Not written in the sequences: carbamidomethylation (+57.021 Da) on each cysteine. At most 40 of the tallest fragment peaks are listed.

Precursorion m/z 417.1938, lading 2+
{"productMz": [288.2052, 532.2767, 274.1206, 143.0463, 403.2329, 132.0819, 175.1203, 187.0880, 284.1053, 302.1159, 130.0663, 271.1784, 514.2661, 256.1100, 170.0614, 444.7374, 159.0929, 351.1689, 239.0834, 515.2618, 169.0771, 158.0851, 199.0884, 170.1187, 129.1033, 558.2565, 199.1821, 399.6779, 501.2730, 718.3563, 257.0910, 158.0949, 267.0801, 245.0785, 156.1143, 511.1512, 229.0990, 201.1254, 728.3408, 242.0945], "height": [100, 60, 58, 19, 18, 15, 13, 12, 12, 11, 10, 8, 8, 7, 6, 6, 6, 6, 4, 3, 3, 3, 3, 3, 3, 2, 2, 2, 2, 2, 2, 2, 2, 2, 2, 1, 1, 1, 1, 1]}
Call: DWEDIR
Confidence in the match: firm, 99%
Not ruled out: none
Monoisotopic mass: 832.3715 Da | Mass error: +1.8 ppm | Explained intensity: 72% | Species: Homo sapiens
Fragment matches: 175.12 [y1+], 288.21 [y2+], 403.23 [y3+], 532.28 [y4+], 718.36 [y5+], 302.12 [b2+], 158.09 [y1-NH3+], 271.18 [y2-NH3+], 514.27 [y4-H2O+], 351.17 [y5-NH3++], 284.11 [b2-H2O+], 274.12 [a2+], 245.08 [int. ED], 159.09 [immonium W]

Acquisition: The sample material stems from Homo sapiens. Peptides were generated by digestion with trypsin. Method used for fragmentation: HCD.